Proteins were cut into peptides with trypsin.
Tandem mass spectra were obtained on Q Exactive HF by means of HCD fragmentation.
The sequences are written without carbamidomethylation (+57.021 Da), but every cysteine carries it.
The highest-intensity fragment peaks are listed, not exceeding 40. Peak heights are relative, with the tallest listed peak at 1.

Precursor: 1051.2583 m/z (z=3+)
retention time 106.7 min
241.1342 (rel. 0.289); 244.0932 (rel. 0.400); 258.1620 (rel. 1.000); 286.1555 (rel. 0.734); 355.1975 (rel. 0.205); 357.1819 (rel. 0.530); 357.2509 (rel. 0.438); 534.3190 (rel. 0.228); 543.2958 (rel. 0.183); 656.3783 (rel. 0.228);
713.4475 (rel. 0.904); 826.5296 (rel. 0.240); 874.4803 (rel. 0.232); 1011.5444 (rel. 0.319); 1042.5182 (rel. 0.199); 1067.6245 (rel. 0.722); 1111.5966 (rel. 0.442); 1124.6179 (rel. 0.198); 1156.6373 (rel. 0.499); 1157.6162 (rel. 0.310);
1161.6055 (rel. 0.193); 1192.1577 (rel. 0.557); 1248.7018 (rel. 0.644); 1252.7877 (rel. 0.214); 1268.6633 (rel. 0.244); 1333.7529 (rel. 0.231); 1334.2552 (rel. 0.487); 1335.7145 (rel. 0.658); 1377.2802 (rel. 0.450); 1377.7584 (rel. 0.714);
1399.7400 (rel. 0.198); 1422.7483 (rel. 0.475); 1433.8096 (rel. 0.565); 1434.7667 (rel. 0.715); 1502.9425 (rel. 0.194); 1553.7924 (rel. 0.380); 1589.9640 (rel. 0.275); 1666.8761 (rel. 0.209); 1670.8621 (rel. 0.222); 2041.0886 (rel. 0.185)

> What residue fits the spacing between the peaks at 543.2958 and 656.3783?
A difference of 113.0825 is observed; it matches leucine or isoleucine (L/I), residue mass 113.0841.

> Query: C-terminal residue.
Lysine, i.e. K.

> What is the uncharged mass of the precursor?
Multiplying (m/z − 1.00728) by 3 gives a neutral mass of 3150.753 Da.

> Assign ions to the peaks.
357.2509 (y3), 713.4475 (y6), 826.5296 (y7), 1252.7877 (y11), 1502.9425 (y13), 1589.9640 (y14), 1156.6373 (y20 2+), 1192.1577 (y21 2+), 1248.7018 (y22 2+), 1333.7529 (y24 2+), 1377.2802 (y25 2+), 1433.8096 (y26 2+), 286.1555 (b2), 543.2958 (b5), 656.3783 (b6), 1268.6633 (b12-H2O), 258.1620 (a2), 1334.2552 (y24 2+ isotope)

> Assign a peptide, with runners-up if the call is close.
#1 WVLSGILASEETYLSHLEALLLPMKPLK, 99%

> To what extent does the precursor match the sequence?
theoretical_mz=1051.2540; error=+4.1 ppm.

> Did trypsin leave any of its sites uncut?
Missed cleavages: none.

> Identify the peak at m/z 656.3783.
m/z 656.3783 is due to b6, that is, the first 6 residues (WVLSGI), charge 1+.

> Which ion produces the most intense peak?
m/z: 258.1620 | Ion: a2 | Description: the first 2 residues (WV), charge 1+, minus CO